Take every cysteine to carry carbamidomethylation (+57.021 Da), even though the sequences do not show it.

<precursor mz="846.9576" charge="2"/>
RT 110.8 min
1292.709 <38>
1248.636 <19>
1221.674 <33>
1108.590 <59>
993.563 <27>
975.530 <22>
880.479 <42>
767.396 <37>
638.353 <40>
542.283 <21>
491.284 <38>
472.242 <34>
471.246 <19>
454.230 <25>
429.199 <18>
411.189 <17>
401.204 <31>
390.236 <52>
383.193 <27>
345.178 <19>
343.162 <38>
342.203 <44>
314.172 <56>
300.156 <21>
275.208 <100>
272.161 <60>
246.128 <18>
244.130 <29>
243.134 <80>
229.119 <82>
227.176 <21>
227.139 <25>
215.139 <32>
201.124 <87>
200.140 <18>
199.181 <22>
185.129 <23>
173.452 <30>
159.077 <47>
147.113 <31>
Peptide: SALEALDILEFTN[+0.9840]KK (confidence 95%)
PTMs: deamidation on N13
Formula: C76H125N17O26
Precursor mass error: +1.5 ppm
Share of listed intensity explained: 86%
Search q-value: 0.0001
Protein's organism: Fusobacterium nucleatum
Fragment ions:
147.11 y1
159.08 b2
185.13 AL internal
199.18 IL-CO internal
201.12 LD-CO internal
215.14 LE-CO internal
227.18 IL internal
229.12 LD internal
243.13 LE internal
244.13 N[+0.9840]K internal
272.16 b3
275.21 y2
300.16 ALD internal
314.17 ALE internal
342.20 LDI internal
345.18 TN[+0.9840]K internal
383.19 b4-H2O
390.24 y3
401.20 b4
429.20 EALD internal
454.23 b5-H2O
471.25 DILE internal
472.24 b5
491.28 y4
638.35 y5
767.40 y6
880.48 y7
993.56 y8
1108.59 y9
1221.67 y10
1292.71 y11

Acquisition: The sample under study is from Fusobacterium nucleatum subsp. nucleatum ATCC 23726. Experimental condition: strain: ATCC 23726; material: cells; genome: NZ_CP028109.1. Digestion enzyme: trypsin. MS/MS on Orbitrap Fusion, fragmentation by HCD.